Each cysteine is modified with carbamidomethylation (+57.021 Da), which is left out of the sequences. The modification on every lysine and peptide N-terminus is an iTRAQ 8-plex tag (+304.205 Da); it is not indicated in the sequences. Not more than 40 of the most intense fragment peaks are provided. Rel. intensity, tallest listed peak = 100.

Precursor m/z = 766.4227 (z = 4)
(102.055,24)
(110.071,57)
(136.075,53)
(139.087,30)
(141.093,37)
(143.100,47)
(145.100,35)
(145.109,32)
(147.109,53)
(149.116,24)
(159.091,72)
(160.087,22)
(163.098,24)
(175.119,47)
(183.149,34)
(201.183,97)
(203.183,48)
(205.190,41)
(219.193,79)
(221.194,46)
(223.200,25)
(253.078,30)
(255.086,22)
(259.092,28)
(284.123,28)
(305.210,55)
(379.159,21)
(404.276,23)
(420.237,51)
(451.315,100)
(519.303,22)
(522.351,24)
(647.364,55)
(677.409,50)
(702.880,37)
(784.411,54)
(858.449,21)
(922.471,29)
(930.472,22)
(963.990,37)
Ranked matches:
* VLTDDRTVAEYFETAVIAGANAK	probable, 90%
Molecular formula: C122[13C]14H220N34[15N]2O43; Calculated monoisotopic mass: 3061.6545 Da; Error: +2.3 ppm; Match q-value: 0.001; Protein: Aspartyl/glutamyl-tRNA(Asn/Gln) amidotransferase subunit B (gatB, B0JN51); Location: 332-354; Measured neutral mass: 3061.662 Da; Residues whose order the peaks leave open: L2-E10, F12-E13, T14-N21
Peak assignments:
102.055 imm. E
136.075 imm. Y
305.210 tag ion
404.276 b1
451.315 y1
522.351 y2
702.880 b10²⁺
784.411 b11²⁺
922.471 b13²⁺
963.990 b14-H2O²⁺

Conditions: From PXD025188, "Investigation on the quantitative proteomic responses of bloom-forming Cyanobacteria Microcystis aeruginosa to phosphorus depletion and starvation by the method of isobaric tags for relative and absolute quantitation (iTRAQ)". The sample comes from Microcystis aeruginosa. Experimental condition: strain: FACHB-905; material: cells; medium: BG-11 with varied phosphorus; time: 7 days; mixed conditions: phosphorus 5.4 mg/L (2 replicates), 0.054 mg/L (3 replicates), 0 mg/L (3 replicates); fraction: SCX fraction 10. Digestion: trypsin. Acquired on Q Exactive HF with HCD.